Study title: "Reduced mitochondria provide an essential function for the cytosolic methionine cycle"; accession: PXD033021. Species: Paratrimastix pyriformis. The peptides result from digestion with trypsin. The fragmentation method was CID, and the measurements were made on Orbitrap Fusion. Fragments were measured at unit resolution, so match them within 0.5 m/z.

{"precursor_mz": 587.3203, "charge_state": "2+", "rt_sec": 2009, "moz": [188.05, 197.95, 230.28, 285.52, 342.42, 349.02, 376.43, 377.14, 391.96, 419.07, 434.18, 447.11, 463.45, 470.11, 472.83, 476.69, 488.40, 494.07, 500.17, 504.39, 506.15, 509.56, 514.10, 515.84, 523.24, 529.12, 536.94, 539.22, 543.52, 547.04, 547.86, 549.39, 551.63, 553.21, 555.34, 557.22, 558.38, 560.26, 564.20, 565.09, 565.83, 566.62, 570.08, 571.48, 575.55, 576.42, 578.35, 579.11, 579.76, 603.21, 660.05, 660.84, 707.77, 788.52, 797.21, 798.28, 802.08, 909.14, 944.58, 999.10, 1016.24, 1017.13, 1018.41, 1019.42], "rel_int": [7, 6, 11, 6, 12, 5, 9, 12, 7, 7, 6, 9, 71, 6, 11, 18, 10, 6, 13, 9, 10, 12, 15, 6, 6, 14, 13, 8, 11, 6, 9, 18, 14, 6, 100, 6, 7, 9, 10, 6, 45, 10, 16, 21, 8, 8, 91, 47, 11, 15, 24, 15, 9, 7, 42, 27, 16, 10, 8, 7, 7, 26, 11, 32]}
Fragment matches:
* 349.02 = a1
* 377.14 = b1
* 447.11 = y4
* 514.10 = b2
* 529.12 = y5-NH3
* 553.21 = b3-H2O
* 578.35 = prec-H2O++
* 603.21 = y6
* 660.05 = y7
* 797.21 = y8
What it could be:
1) (+229.16)-FHGGVASNR (prob. 99%)
Theoretical neutral mass: 1172.6253 Da; Precursor error: +0.6 ppm; Matched intensity: 23%; Backbone bonds with an ion: 4 of 8; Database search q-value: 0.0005; From protein: START domain-containing protein (PAPYR_13393, A0ABQ8U3T0); Location: 231-239; Order not shown by the fragments: G4-V5, A6-R9